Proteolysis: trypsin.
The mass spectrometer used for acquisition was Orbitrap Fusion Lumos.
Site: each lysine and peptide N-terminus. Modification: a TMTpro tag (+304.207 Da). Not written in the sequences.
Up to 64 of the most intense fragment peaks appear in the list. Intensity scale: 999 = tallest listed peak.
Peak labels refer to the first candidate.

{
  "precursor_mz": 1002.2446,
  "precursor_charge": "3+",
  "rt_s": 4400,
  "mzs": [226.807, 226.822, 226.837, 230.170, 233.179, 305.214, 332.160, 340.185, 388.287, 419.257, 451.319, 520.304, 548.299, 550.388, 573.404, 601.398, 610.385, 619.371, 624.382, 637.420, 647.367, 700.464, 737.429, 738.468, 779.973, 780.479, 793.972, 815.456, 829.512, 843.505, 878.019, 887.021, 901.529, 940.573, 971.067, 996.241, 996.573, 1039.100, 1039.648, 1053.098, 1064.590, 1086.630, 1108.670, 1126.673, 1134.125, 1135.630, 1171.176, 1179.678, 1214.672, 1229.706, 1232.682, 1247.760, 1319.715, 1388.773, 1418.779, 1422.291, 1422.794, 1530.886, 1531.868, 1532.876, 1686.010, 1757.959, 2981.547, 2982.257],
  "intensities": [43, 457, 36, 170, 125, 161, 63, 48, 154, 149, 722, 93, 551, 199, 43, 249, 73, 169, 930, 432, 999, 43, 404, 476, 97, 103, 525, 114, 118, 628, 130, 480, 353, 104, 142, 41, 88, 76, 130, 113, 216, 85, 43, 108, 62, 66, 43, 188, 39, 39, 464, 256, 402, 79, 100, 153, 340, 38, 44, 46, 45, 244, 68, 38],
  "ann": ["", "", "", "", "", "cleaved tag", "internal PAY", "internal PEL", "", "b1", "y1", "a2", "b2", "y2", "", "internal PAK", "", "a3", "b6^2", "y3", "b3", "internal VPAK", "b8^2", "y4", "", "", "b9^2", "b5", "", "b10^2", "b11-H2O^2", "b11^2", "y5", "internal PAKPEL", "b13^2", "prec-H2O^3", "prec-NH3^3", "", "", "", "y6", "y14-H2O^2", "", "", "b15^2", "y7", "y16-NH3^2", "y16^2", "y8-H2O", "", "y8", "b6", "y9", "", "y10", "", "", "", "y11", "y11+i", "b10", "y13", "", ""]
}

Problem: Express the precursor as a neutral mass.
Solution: It comes to 3003.712 Da, via (m/z − 1.00728) × 3.

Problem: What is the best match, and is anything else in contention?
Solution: NEVPAKPELVSPAYYTSVK
Chance of being right: 99%

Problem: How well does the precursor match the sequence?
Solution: A theoretical m/z of 1002.2440 puts the error at +0.6 ppm.

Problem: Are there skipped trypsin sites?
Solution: It has none.

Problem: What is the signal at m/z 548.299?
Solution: Identity of m/z 548.299: b2 - the first 2 residues (NE), charge 1+.

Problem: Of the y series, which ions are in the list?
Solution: y1, y2, y3, y4, y5, y6, y7, y8, y9, y10, y11, y13 and y16.